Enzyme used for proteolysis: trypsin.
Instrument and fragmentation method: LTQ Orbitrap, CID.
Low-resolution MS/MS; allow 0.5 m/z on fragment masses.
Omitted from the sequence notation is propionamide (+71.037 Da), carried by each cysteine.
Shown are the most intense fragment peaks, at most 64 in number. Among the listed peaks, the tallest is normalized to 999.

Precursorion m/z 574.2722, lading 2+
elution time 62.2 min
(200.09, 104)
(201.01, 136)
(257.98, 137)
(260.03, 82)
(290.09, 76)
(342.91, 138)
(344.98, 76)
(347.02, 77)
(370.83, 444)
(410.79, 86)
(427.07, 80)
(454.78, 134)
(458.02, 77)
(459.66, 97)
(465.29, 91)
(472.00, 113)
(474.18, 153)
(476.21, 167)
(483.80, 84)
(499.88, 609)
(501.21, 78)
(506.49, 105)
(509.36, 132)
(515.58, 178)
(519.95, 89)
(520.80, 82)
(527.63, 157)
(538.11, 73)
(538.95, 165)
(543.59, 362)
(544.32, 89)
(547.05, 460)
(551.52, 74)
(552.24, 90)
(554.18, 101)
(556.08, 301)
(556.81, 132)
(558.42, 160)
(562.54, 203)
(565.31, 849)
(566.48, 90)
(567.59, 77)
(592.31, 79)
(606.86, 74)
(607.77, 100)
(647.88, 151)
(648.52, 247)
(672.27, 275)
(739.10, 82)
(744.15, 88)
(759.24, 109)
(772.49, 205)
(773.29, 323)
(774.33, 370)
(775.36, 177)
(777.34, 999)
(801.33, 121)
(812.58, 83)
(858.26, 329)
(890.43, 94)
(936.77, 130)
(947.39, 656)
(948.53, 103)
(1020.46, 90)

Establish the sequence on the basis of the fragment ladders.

The 2+ precursor at m/z 574.2722 corresponds to a neutral mass of 1146.530 Da.

Here is the y series, read from the C-terminus and starting from water plus a proton (19.018):
y2 290.09: +271.07 = a gap that could be C(+71.04) + P, or D + R
y3 476.21: +186.12 = W
y4 547.05: +70.84 = A
y6 777.34: +230.29 = a gap that could be D + D, or E + T, or M + V
y7 890.43: +113.09 = L/I
y8 947.39: +56.96 = G
Last y -> MH+ (whole peptide): 200.15 = a gap that could be A + E, or L/I + S, or T + V

b ladder, read from the N-terminal end, beginning with a proton (1.007):
b2 201.01: +200.00 = a gap that could be A + E, or L/I + S, or T + V
b3 257.98: +56.97 = G
b4 370.83: +112.85 = L/I
b5 499.88: +129.05 = E
b7 672.27: +172.39 = a gap that could be A + T, or D + G
b8 858.26: +185.99 = W
Between the last b ion and the whole peptide (MH+ - H2O): 271.27 = a gap that could be C(+71.04) + P, or D + R

The complement of y 547.05 lies 101.61 from b 499.88: T

These singly charged ions give only part of the sequence: <gap 200.00>GLETAW<gap 271.07>. L is written for L/I.

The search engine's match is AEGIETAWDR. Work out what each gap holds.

200.00 Da is AE, whose residues add up to 200.080.
271.07 Da is DR, whose residues add up to 271.128.
Its calculated mass is 1146.531 Da, and the precursor gives 1146.530.

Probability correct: 99%
Identified fragments:
ion	m/z
b2	201.01
b3	257.98
y2	290.09
b4	370.83
y3-H2O	458.02
y8^2+	474.18
y3	476.21
b5	499.88
y4	547.05
precursor-H2O^2+	565.31
b7	672.27
y6-H2O	759.24
y6	777.34
b8	858.26
y7	890.43
y8	947.39
y8 M+1	948.53